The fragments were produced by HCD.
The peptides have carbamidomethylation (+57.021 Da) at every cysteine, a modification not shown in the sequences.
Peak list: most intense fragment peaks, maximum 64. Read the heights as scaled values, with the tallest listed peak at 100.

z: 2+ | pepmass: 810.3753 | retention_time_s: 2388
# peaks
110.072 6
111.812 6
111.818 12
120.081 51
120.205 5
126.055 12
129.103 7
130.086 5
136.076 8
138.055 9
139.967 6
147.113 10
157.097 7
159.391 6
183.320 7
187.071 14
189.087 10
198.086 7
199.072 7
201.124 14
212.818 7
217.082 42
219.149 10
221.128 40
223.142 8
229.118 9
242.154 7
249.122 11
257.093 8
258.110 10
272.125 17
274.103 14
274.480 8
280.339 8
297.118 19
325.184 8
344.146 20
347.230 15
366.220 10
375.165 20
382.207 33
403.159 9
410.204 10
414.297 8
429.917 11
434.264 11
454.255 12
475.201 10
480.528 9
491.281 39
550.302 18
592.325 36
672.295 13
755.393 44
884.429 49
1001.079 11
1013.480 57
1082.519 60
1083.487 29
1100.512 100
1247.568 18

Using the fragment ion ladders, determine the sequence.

Taking the precursor at m/z 810.3753 with its charge of 2+, we get a neutral mass of 1618.736 Da.

y series, read from the C-terminus, beginning at water plus a proton (19.018):
y1 147.113: +128.095 = K
y3 347.230: +200.117 = a mass that would fit L/I + S, or T + V
y4 434.264: +87.034 = S
y5 491.281: +57.017 = G
y6 592.325: +101.044 = T
y7 755.393: +163.068 = Y
y8 884.429: +129.036 = E
y9 1013.480: +129.051 = E
y10 1100.512: +87.032 = S
y11 1247.568: +147.056 = F
Step from the last y ion to MH+: 372.18 = a mass that would fit W + W

b ladder from the N-terminus, baseline proton = 1.007:
b 157.097: +156.090 = a mass that would fit R, or G + V
b 272.125: +115.028 = D

Joining the ladders at b 272.125 and y 1247.568: 101.06 = T

That gives <156.090>DTFSEEYTGS<200.117>K; these steps do not settle the rest.

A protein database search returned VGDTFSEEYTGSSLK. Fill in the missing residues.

156.090: VG, 156.090 by calculation
200.117: SL, 200.116 by calculation
The peptide's calculated mass is 1618.736 Da.

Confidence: 99%
Marked peaks:
  1100.512 y(10)
  1013.480 y(9)
  120.081 immonium F
  884.429 y(8)
  755.393 y(7)
  217.082 internal-DT
  221.128 internal-TF-CO
  491.281 y(5)
  592.325 y(6)
  1083.487 y(10)-NH3
  1247.568 y(11)
  272.125 b(3)
  347.230 y(3)
  274.103 internal-GDT
  201.124 internal-SL
  249.122 internal-TF
  434.264 y(4)
  189.087 internal-DT-CO
  147.113 y(1)
  136.076 immonium Y
  157.097 b(2)
  199.072 internal-DT-H2O
  129.103 a(2)
  130.086 y(1)-NH3